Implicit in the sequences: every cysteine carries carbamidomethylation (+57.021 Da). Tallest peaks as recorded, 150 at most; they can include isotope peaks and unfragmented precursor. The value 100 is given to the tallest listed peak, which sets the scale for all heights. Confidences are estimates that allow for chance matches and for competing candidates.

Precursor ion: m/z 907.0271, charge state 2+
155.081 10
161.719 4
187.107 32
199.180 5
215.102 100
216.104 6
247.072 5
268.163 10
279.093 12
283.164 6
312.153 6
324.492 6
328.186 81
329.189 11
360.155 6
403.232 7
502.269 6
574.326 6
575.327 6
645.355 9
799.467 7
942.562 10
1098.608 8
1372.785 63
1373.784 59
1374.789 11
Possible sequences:
1. DVLLPGLYALLAGLEQK 0.90
Molecular formula: C85H141N19O24; Intensity explained: 84%; Protein match: Fumarate hydratase class II (fumC, Q5LS64); Location: 158-174; Observed mass: 1812.040 Da
Peak labels:
mz,ion
155.081,internal-PG
187.107,a2
215.102,b2
216.104,b2 iso1
268.163,internal-LPG
328.186,b3
329.189,b3 iso1
502.269,internal-PGLYA
574.326,y5
645.355,y6
942.562,y9
1372.785,y13
1373.784,y13 iso1
1374.789,y13 iso2

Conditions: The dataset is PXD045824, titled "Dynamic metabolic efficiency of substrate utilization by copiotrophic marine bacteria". The study covers Alteromonas macleodii and Ruegeria pomeroyi DSS-3. Sample details: strain: DSS-3; material: cells; medium: acetate. The sample was digested using trypsin. The instrument used was Orbitrap Fusion.